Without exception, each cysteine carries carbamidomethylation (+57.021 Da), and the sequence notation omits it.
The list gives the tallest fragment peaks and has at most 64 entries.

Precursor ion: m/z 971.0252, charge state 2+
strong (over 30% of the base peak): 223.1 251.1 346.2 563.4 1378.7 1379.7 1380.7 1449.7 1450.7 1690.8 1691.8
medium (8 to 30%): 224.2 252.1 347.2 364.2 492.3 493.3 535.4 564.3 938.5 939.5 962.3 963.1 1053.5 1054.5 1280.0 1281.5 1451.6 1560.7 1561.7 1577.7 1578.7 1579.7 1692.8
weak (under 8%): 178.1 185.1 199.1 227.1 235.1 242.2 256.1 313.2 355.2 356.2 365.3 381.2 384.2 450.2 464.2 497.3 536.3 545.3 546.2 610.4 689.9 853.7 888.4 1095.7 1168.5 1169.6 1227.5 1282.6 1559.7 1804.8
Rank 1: HLLQAPLDDAQEILQAR[Label:13C(6)15N(4)]
Assignment confidence: 99%
Modifications: a heavy SILAC label on R17 | Matched intensity: 74% | Backbone bonds with an ion: 13 of 16 | Protein: Protein transport protein Sec23B (SEC23B, Q15437) | Residues: 685-701 | Protein's organism: Homo sapiens | Stretches of unproven order: H1-L2, A10-E12
Peaks accounted for:
ion	m/z
y1	185.1
a2	223.1
b2	251.1
y2	256.1
b3-H2O	346.2
b3	364.2
b3 isotope	365.3
y3	384.2
a4	464.2
b4	492.3
b4 isotope	493.3
y4	497.3
a5	535.4
b5-H2O	545.3
b5-NH3	546.2
b5	563.4
b5 isotope	564.3
y5	610.4
y12 2+	689.9
b8	888.4
y8	938.5
y8 isotope	939.5
parent-H2O 2+	962.3
y9	1053.5
y9 isotope	1054.5
y10	1168.5
y10 isotope	1169.6
y11	1281.5
y11 isotope	1282.6
y12	1378.7
y12 isotope	1379.7
y13	1449.7
y13 isotope	1450.7
y14-H2O	1559.7
y14-NH3	1560.7
y14-NH3 isotope	1561.7
y14	1577.7
y15	1690.8

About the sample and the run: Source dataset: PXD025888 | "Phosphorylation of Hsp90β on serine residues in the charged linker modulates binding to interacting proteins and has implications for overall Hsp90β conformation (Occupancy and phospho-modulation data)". organism=Homo sapiens. Recorded on Orbitrap Fusion. Fragments were measured at unit resolution, so match them within 0.5 m/z.